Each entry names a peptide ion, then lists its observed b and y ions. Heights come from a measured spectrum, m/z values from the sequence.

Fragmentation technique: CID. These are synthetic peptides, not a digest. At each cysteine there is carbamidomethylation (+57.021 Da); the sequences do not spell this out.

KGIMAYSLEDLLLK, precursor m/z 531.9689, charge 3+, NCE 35
• m/z 243.686 (2) <y4^2+>
• m/z 260.197 (17) <y2>
• m/z 332.678 (2) <b6^2+>
• m/z 365.721 (7) <y6^2+>
• m/z 373.281 (11) <y3>
• m/z 376.194 (17) <b7^2+>
• m/z 422.263 (34) <y7^2+>
• m/z 430.248 (4) <b4>
• m/z 432.736 (10) <b8^2+>
• m/z 465.779 (28) <y8^2+>
• m/z 486.365 (7) <y4>
• m/z 497.257 (26) <b9^2+>
• m/z 501.285 (20) <b5>
• m/z 547.311 (8) <y9^2+>
• m/z 554.771 (5) <b10^2+>
• m/z 601.392 (42) <y5>
• m/z 611.313 (13) <b11^2+>
• m/z 664.349 (29) <b6>
• m/z 667.855 (26) <b12^2+>
• m/z 724.397 (21) <b13^2+>
• m/z 730.435 (100) <y6>
• m/z 733.402 (29) <y13^2+>
• m/z 751.381 (36) <b7>
• m/z 843.519 (16) <y7>
• m/z 864.465 (12) <b8>
• m/z 930.551 (9) <y8>
• m/z 1108.534 (2) <b10>
• m/z 1221.618 (2) <b11>

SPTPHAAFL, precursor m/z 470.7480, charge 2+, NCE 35
• m/z 185.092 (20) <b2>
• m/z 279.170 (70) <y2>
• m/z 286.140 (6) <b3>
• m/z 328.182 (1) <y6^2+>
• m/z 331.666 (3) <b7^2+>
• m/z 350.207 (5) <y3>
• m/z 378.706 (37) <y7^2+>
• m/z 383.193 (5) <b4>
• m/z 405.201 (100) <b8^2+>
• m/z 421.245 (7) <y4>
• m/z 427.232 (44) <y8^2+>
• m/z 520.251 (10) <b5>
• m/z 558.303 (6) <y5>
• m/z 591.289 (7) <b6>
• m/z 655.356 (40) <y6>
• m/z 662.326 (56) <b7>
• m/z 756.404 (32) <y7>
• m/z 809.394 (66) <b8>
• m/z 853.457 (2) <y8>

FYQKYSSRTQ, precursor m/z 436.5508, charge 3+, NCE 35
• m/z 284.150 (7) <b4^2+>
• m/z 289.648 (1) <y5^2+>
• m/z 311.139 (14) <b2>
• m/z 365.682 (2) <b5^2+>
• m/z 371.180 (3) <y6^2+>
• m/z 404.225 (2) <y3>
• m/z 409.198 (3) <b6^2+>
• m/z 491.257 (100) <y4>
• m/z 499.257 (79) <y8^2+>
• m/z 530.764 (2) <b8^2+>
• m/z 567.293 (1) <b4>
• m/z 578.289 (11) <y5>
• m/z 580.788 (38) <y9^2+>
• m/z 581.288 (24) <b9^2+>
• m/z 741.353 (5) <y6>

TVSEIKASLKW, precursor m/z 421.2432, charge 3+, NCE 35
• m/z 201.123 (9) <b2>
• m/z 205.097 (1) <y1>
• m/z 531.303 (100) <y9^2+>
• m/z 580.837 (1) <y10^2+>
• m/z 604.345 (2) <y5>

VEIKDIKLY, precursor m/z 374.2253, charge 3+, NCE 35
• m/z 182.081 (4) <y1>
• m/z 229.118 (16) <b2>
• m/z 235.652 (2) <b4^2+>
• m/z 293.166 (3) <b5^2+>
• m/z 295.165 (2) <y2>
• m/z 326.189 (2) <y5^2+>
• m/z 390.237 (4) <y6^2+>
• m/z 423.260 (4) <y3>
• m/z 446.779 (100) <y7^2+>
• m/z 470.297 (6) <b4>
• m/z 511.300 (58) <y8^2+>
• m/z 536.344 (4) <y4>
• m/z 651.371 (6) <y5>

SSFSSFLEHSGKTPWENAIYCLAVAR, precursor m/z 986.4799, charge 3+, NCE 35
• m/z 322.140 (1) <b3>
• m/z 345.224 (5) <y3>
• m/z 409.172 (2) <b4>
• m/z 416.262 (5) <y4>
• m/z 511.733 (2) <b9^2+>
• m/z 518.784 (5) <y9^2+>
• m/z 529.346 (6) <y5>
• m/z 555.249 (2) <b10^2+>
• m/z 640.327 (1) <y11^2+>
• m/z 643.272 (2) <b6>
• m/z 647.807 (2) <b12^2+>
• m/z 689.376 (30) <y6>
• m/z 698.331 (10) <b13^2+>
• m/z 746.857 (4) <b14^2+>
• m/z 756.356 (3) <b7>
• m/z 781.893 (40) <y13^2+>
• m/z 832.417 (11) <y14^2+>
• m/z 839.897 (4) <b15^2+>
• m/z 852.440 (100) <y7>
• m/z 885.399 (5) <b8>
• m/z 896.464 (22) <y15^2+>
• m/z 904.418 (22) <b16^2+>
• m/z 924.975 (25) <y16^2+>
• m/z 961.439 (14) <b17^2+>
• m/z 965.524 (61) <y8>
• m/z 968.491 (35) <y17^2+>
• m/z 996.958 (6) <b18^2+>
• m/z 1022.458 (16) <b9>
• m/z 1036.561 (47) <y9>
• m/z 1053.500 (28) <b19^2+>
• m/z 1101.542 (22) <y19^2+>
• m/z 1109.490 (15) <b10>
• m/z 1135.032 (18) <b20^2+>
• m/z 1150.604 (42) <y10>
• m/z 1158.084 (13) <y20^2+>
• m/z 1166.511 (9) <b11>
• m/z 1215.047 (4) <b21^2+>
• m/z 1231.618 (17) <y21^2+>
• m/z 1271.589 (5) <b22^2+>
• m/z 1275.134 (12) <y22^2+>
• m/z 1279.646 (21) <y11>
• m/z 1294.606 (21) <b12>
• m/z 1307.108 (4) <b23^2+>
• m/z 1318.650 (10) <y23^2+>
• m/z 1356.642 (6) <b24^2+>
• m/z 1392.184 (4) <y24^2+>
• m/z 1395.654 (11) <b13>
• m/z 1465.726 (5) <y12>
• m/z 1562.778 (19) <y13>
• m/z 1663.826 (4) <y14>

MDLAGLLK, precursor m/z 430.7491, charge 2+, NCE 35
• m/z 147.113 (4) <y1>
• m/z 247.075 (45) <b2>
• m/z 260.197 (6) <y2>
• m/z 307.715 (1) <y6^2+>
• m/z 360.159 (19) <b3>
• m/z 373.281 (1) <y3>
• m/z 501.340 (38) <y5>
• m/z 601.301 (5) <b6>
• m/z 614.424 (100) <y6>
• m/z 714.385 (4) <b7>
• m/z 729.451 (83) <y7>

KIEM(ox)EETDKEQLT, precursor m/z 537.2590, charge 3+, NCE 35
• m/z 233.150 (1) <y2>
• m/z 371.229 (1) <b3>
• m/z 388.678 (3) <b6^2+>
• m/z 417.714 (3) <y7^2+>
• m/z 439.202 (5) <b7^2+>
• m/z 482.235 (3) <y8^2+>
• m/z 518.264 (1) <b4>
• m/z 560.763 (1) <b9^2+>
• m/z 625.284 (4) <b10^2+>
• m/z 647.307 (4) <b5>
• m/z 689.314 (53) <b11^2+>
• m/z 733.373 (4) <y6>
• m/z 745.856 (100) <b12^2+>
• m/z 776.349 (4) <b6>
• m/z 834.420 (3) <y7>
• m/z 992.424 (3) <b8>